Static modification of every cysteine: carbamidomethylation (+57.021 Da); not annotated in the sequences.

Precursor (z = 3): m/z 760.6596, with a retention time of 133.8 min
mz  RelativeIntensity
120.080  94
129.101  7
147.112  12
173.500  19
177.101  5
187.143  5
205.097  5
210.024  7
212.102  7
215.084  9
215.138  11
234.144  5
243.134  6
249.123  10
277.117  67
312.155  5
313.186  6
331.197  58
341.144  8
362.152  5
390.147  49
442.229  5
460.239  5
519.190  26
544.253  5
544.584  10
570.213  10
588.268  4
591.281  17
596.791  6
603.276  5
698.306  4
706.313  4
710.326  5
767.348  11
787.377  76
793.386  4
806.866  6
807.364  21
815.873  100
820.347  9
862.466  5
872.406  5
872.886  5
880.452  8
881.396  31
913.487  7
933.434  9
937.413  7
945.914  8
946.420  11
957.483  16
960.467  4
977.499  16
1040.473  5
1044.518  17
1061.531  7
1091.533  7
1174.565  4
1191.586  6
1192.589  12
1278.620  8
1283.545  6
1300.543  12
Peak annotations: none made
Likeliest peptide: unknown
Precursor neutral mass: 2278.957 Da

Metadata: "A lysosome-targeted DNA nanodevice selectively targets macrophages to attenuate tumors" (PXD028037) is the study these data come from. Sample origin: Mus musculus. The proteins underwent trypsin digestion. Setup: Orbitrap Fusion Lumos, HCD.